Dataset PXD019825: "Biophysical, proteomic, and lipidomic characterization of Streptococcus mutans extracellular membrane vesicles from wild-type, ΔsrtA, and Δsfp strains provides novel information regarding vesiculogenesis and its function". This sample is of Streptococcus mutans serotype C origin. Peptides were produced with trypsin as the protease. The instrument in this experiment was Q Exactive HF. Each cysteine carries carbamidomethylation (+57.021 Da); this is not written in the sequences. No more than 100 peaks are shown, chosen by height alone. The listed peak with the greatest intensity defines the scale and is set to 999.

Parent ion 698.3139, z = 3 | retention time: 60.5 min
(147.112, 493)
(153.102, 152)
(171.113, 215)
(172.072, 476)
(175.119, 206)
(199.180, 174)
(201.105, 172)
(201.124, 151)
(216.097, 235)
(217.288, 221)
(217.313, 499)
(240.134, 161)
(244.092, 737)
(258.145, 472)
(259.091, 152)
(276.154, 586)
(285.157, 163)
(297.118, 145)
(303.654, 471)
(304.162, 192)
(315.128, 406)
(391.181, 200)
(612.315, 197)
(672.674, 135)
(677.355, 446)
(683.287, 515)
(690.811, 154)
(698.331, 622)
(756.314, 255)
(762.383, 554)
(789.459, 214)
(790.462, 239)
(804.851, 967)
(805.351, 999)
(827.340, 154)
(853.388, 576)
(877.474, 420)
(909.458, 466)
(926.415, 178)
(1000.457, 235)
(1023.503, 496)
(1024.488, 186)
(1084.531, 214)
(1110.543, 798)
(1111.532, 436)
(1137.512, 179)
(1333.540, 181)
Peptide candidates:
1. GLNEAPMAGDHFAVYEDEK (prob. 0.99)
Molecular formula: C91H133N23O32S; Theoretical neutral mass: 2091.9208 Da; Bonds covered: 12 of 18; Protein match: Translation initiation factor IF-2 (infB, Q8DVP9); Residues: 659-677; Cleavage: one end was not made by the enzyme; Residues whose order the peaks leave open: G1-L2, E4-A5, A8-D10, A13-V14, Y15-E16
Peak annotations:
* 147.112 = y(1)
* 153.102 = b(2)-H2O
* 171.113 = b(2)
* 244.092 = int. AGD
* 258.145 = y(2)-H2O
* 276.154 = y(2)
* 285.157 = b(3)
* 297.118 = int. NEA-H2O
* 315.128 = int. NEA
* 391.181 = y(3)
* 683.287 = y(5)
* 690.811 = y(12)(2+)
* 756.314 = y(13)(2+)
* 804.851 = y(14)(2+)
* 805.351 = y(14)(2+) isotope
* 853.388 = y(7)
* 1000.457 = y(8)
* 1137.512 = y(9)